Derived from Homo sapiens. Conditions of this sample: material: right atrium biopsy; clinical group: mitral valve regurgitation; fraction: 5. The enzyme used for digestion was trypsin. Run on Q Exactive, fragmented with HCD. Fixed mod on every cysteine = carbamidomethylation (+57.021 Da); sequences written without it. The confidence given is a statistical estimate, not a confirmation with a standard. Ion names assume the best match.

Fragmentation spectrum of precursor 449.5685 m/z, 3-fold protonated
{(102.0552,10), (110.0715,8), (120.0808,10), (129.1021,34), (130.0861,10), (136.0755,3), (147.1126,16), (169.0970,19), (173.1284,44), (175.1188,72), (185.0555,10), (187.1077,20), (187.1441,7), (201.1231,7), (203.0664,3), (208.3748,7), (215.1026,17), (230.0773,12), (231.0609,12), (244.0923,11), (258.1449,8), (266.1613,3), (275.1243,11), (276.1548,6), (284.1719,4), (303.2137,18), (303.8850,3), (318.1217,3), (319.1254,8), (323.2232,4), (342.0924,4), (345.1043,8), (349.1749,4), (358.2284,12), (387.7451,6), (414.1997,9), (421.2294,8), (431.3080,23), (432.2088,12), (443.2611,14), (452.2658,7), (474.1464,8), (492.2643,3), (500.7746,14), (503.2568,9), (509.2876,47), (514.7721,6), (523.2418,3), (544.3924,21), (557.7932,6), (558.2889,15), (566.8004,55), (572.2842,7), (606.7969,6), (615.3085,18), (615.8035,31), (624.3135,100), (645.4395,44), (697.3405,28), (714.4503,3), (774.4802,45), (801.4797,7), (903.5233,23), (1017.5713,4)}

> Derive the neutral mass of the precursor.
The value is 1345.684 Da, the product of (m/z − 1.00728) and 3.

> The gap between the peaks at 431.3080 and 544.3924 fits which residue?
The gap amounts to 113.0844; the matching residue is leucine or isoleucine (L/I) at residue mass 113.0841.

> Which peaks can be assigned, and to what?
175.1188 -> y1, 303.2137 -> y2, 431.3080 -> y3, 544.3924 -> y4, 645.4395 -> y5, 323.2232 -> y5^2, 774.4802 -> y6, 387.7451 -> y6^2, 903.5233 -> y7, 452.2658 -> y7^2, 1017.5713 -> y8, 509.2876 -> y8^2, 566.8004 -> y9^2, 624.3135 -> y10^2, 215.1026 -> b2, 443.2611 -> y7-H2O^2, 500.7746 -> y8-NH3^2, 557.7932 -> y9-H2O^2, 558.2889 -> y9-NH3^2, 615.3085 -> y10-H2O^2, 615.8035 -> y10-NH3^2, 187.1077 -> a2, 203.0664 -> internal-DD-CO, 230.0773 -> internal-DN, 231.0609 -> internal-DD, 244.0923 -> internal-NE, 345.1043 -> internal-DDN, 474.1464 -> internal-DDNE, 102.0552 -> imm. E

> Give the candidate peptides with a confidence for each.
* VDDNEETIKKR 99%

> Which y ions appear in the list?
y1, y2, y3, y4, y5, y6, y7, y8, y9 and y10.

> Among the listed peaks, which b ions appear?
b2.

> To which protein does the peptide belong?
Adenylate kinase isoenzyme 1 (AK1, P00568), residues 139 to 149.